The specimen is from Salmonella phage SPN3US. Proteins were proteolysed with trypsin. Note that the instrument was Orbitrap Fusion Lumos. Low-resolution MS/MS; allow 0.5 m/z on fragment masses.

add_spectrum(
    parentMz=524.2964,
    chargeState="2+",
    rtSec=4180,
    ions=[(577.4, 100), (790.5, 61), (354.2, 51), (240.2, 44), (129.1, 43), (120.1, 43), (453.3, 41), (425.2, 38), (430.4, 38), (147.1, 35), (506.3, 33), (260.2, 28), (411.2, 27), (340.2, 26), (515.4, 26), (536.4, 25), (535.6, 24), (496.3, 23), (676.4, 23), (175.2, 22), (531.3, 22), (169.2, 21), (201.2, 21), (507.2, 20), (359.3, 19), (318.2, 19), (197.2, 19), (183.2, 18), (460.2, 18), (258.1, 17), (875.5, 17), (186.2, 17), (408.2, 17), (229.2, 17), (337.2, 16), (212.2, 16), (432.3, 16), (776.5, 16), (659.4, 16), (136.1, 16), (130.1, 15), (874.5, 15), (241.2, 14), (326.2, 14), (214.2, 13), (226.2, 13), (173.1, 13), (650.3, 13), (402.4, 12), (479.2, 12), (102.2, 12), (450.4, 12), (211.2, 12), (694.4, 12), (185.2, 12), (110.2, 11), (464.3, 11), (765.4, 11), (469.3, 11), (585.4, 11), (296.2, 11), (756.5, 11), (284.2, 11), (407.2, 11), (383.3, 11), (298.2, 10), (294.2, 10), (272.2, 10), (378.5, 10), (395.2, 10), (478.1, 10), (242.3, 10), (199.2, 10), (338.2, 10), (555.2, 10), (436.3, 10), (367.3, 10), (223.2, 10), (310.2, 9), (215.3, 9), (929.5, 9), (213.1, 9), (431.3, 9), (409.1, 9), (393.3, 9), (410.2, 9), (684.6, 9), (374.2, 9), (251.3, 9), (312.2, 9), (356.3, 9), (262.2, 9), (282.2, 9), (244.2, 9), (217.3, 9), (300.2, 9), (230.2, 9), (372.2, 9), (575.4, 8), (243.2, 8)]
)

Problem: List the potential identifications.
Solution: EQNVFAVLK
Assignment confidence: 0.99

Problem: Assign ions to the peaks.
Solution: imm(F) at 120.1; y1-H2O at 129.1; y1 at 147.1; b2-H2O at 240.2; b2 at 258.1; y2 at 260.2; b3-H2O at 354.2; y3 at 359.3; b3 at 372.2; y4 at 430.4; y4 iso1 at 431.3; b4-H2O at 453.3; precursor-H2O 2+ at 515.4; y5 at 577.4; y6-NH3 at 659.4; y6 at 676.4; y7 at 790.5

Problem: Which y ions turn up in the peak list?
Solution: y1, y2, y3, y4, y5, y6 and y7.